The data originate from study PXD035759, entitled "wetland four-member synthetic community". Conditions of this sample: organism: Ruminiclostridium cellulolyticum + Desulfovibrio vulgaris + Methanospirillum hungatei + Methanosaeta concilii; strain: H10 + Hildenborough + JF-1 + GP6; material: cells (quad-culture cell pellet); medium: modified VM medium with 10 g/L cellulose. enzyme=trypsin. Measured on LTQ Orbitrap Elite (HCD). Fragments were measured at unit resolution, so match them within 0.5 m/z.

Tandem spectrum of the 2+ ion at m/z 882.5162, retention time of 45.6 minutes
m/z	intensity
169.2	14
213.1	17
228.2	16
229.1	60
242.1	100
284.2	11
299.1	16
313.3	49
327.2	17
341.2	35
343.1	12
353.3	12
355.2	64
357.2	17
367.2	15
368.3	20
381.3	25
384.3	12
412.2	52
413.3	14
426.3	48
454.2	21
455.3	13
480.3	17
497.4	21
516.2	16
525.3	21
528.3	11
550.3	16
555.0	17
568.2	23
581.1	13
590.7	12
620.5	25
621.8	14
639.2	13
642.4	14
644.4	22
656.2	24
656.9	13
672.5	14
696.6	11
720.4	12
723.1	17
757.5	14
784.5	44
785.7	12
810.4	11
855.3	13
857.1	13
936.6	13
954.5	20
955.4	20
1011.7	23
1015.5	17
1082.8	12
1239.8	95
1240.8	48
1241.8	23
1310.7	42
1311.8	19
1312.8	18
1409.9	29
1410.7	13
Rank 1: AGLIVAPAAQTVTDVKPL
Match confidence: 90%
Chemical formula: C80H138N20O24
Error: -0.8 ppm
Explained intensity: 43%
Bonds covered: 7 of 17
Protein match: SLH domain-containing protein (Ccel_3398, B8I1Q1)
Position in protein: 219-236
Cleavage: one end was not made by the enzyme
Ions assigned: 229.1: y2, 242.1: b3, 327.2: a4, 355.2: b4, 357.2: y3, 426.3: a5, 454.2: b5, 497.4: a6, 525.3: b6, 620.5: y12²⁺, 672.5: y6, 1239.8: y12, 1240.8: y12+i, 1310.7: y13, 1311.8: y13+i, 1409.9: y14, 1410.7: y14+i